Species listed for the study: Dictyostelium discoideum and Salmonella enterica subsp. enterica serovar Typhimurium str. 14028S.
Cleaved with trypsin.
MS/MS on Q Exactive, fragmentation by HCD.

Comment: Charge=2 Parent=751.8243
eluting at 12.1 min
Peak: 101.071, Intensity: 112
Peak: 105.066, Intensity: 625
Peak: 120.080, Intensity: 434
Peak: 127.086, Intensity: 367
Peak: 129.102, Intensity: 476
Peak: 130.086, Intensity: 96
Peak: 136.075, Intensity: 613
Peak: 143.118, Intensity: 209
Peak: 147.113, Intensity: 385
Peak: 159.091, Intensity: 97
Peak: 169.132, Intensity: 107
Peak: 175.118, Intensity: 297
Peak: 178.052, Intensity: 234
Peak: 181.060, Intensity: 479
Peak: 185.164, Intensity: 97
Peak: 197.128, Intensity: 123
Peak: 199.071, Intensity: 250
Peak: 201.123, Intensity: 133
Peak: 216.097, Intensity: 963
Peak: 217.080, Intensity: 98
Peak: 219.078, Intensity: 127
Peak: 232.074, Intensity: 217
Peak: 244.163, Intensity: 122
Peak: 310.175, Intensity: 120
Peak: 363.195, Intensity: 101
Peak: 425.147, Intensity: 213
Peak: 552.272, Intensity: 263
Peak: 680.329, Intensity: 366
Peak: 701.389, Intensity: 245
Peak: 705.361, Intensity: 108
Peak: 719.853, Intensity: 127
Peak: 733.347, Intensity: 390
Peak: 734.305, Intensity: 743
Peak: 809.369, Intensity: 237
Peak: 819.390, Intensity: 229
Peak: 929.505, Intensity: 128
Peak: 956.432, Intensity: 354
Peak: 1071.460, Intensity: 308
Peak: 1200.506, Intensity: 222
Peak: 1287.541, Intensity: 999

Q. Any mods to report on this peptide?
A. None.

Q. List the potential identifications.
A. SQSEDFEQTFER (very strong, 99%)

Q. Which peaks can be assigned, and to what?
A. immonium Q = 101.071, immonium F = 120.080, y1 = 175.118, b2-NH3 = 199.071, b2 = 216.097, y4 = 552.272, y5 = 680.329, y6 = 809.369, y7 = 956.432, y8 = 1071.460, y9 = 1200.506, y10 = 1287.541

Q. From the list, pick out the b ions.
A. b2.

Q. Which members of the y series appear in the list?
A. y1, y4, y5, y6, y7, y8, y9 and y10.

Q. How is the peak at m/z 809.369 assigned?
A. The peak at m/z 809.369 comes from y6, that is, the last 6 residues (EQTFER), charge 1+.